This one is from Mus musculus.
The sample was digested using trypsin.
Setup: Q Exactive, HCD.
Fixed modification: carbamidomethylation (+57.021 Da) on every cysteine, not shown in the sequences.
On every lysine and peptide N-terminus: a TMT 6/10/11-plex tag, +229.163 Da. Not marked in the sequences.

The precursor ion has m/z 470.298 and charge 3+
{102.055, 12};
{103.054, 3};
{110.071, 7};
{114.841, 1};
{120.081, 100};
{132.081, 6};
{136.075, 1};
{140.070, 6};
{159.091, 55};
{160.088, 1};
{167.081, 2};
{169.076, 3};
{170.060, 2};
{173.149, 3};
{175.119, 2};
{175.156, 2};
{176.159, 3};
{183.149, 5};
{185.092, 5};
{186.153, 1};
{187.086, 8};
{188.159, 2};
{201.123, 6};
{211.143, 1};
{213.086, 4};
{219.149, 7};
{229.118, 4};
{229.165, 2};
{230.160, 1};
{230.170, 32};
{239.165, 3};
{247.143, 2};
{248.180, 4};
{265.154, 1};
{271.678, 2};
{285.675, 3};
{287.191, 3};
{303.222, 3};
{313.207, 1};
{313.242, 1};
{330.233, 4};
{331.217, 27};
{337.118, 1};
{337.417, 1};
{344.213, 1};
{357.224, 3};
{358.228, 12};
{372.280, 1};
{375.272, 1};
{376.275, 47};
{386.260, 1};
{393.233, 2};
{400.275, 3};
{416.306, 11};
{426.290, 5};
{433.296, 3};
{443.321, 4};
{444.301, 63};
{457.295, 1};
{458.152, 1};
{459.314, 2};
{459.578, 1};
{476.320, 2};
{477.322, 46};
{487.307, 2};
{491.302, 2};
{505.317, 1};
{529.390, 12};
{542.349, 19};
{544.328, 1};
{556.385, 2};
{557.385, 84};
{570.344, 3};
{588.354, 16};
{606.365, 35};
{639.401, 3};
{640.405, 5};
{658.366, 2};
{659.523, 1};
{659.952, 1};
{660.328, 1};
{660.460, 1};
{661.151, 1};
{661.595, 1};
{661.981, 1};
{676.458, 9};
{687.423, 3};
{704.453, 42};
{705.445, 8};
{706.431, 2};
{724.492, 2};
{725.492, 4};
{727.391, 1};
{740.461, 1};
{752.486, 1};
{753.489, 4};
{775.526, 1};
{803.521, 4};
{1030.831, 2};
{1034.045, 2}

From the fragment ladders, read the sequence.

The uncharged mass of the precursor at m/z 470.298 (3+) is 1407.872 Da.

With water plus a proton (19.018) as the starting point, the y ladder from the C-terminus reads:
y1 376.275: +357.257 = K(+229.16)
y2 477.322: +101.047 = T
y3 606.365: +129.043 = E
MH+ exceeds the last y ion by 802.51, corresponding to a gap that this step does not resolve

We read the b series from the N-terminus, starting from a proton (1.007):
b1 331.217: +330.210 = T with the terminal +229.16
b2 444.301: +113.084 = L/I
b3 557.385: +113.084 = L/I
b4 704.453: +147.068 = F
b5 803.521: +99.068 = V
Gap between the last b ion and the whole peptide (MH+, less water): 587.35 = a gap that this step does not resolve

Calculated mass 1407.874 Da; matched peptide TIIFVETK. Note that the steps do not separate L from I.

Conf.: confident
Ion assignments: imm E (102.055), imm F (120.081), VE-CO internal (201.123), FV-CO internal (219.149), VE internal (229.118), y(2)-H2O(2+) (230.160), tag ion (230.170), y(2)(2+) (239.165), FV internal (247.143), a(1) (303.222), b(1) (331.217), y(4)-H2O(2+) (344.213), y(1) (376.275), a(2) (416.306), b(2)-H2O (426.290), b(2) (444.301), y(2)-H2O (459.314), y(2) (477.322), a(3) (529.390), b(3) (557.385), y(3)-H2O (588.354), y(3) (606.365), a(4) (676.458), y(4)-H2O (687.423), b(4) (704.453), a(5) (775.526), b(5) (803.521)